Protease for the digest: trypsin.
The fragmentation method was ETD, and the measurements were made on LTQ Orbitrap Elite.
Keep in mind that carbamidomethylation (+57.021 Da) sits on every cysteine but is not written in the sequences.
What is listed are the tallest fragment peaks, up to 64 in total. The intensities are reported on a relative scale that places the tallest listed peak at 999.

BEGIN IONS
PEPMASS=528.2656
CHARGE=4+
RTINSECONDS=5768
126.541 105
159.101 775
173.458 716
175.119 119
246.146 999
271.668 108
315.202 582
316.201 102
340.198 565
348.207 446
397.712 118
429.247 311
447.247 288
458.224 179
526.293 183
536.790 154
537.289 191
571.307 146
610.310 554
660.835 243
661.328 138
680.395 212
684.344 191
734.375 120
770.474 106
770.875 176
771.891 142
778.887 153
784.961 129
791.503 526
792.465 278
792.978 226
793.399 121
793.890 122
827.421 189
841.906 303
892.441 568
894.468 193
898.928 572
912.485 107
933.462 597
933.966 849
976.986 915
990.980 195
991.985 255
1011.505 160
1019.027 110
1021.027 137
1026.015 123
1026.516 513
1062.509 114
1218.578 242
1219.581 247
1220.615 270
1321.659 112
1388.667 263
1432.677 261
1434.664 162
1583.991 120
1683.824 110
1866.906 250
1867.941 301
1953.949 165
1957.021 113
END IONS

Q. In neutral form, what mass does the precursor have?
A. The m/z less the proton mass (1.00728), all multiplied by 4, is 2109.033 Da.

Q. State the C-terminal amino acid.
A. The residue is arginine (R).

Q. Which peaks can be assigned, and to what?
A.
m/z 175.119: y1
m/z 159.101: z1
m/z 315.202: z2
m/z 429.247: z3
m/z 271.668: z4²⁺
m/z 340.198: z5²⁺
m/z 397.712: z6²⁺
m/z 447.247: z7²⁺
m/z 610.310: z9²⁺
m/z 660.835: z10²⁺
m/z 770.875: z12²⁺
m/z 827.421: z13²⁺
m/z 933.462: z15²⁺
m/z 990.980: z16²⁺
m/z 246.146: c2
m/z 458.224: c4
m/z 571.307: c5
m/z 734.375: c6
m/z 892.441: c8
m/z 1218.578: c10
m/z 1432.677: c12
m/z 841.906: c14²⁺
m/z 898.928: c15²⁺
m/z 976.986: c16²⁺
m/z 680.395: z5+H
m/z 933.966: z15²⁺+i
m/z 1219.581: c10+i

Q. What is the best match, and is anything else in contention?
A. IDDPIYGTYYVDHINRR
Assignment confidence: 99%

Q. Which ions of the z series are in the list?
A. z1, z2, z3, z4, z5, z6, z7, z9, z10, z12, z13, z15 and z16.

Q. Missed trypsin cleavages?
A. The peptide has 1, after R16.

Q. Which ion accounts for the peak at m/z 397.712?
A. At m/z 397.712: z6²⁺, corresponding to the last 6 residues (DHINRR), charge 2+.

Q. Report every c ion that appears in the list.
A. c2, c4, c5, c6, c8, c10, c12, c14, c15 and c16.